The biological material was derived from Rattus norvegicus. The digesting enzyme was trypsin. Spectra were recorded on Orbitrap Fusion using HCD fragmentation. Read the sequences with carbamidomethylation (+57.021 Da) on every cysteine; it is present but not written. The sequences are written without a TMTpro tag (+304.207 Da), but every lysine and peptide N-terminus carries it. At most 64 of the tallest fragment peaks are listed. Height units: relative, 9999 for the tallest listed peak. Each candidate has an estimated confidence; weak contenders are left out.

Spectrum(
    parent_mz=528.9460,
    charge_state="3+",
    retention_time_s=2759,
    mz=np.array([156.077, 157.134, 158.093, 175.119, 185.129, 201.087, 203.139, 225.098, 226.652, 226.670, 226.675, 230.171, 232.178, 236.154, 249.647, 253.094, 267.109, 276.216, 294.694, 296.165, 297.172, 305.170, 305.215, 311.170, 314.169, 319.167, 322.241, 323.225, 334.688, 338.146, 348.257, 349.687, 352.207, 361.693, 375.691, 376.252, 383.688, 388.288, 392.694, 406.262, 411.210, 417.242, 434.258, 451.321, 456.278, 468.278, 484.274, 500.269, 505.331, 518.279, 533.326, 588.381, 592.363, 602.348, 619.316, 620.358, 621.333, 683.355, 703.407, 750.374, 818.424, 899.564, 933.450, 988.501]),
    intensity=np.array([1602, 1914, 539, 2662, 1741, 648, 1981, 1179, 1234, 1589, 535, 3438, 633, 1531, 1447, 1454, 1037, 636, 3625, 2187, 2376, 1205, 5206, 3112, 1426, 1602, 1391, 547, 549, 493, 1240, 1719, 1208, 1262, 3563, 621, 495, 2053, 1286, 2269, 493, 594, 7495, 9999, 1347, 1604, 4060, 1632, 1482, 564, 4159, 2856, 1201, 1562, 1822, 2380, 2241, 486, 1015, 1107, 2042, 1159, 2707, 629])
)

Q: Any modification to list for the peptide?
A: Yes, this peptide carries oxidation on M4.

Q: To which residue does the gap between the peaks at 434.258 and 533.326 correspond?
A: The two peaks differ by 99.068; this matches valine (V), residue mass 99.068.

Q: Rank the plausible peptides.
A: EVSM(ox)DDHK (99%)

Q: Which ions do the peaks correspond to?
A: y2^2 at 294.694, intact tag at 305.215, y3^2 at 352.207, a1 at 406.262, b1 at 434.258, y1 at 451.321, a2 at 505.331, b2 at 533.326, y2 at 588.381, a3 at 592.363, b3-H2O at 602.348, b3 at 620.358, y3 at 703.407, b5-CH4SO at 818.424, b6-CH4SO at 933.450, y6-CH4SO at 988.501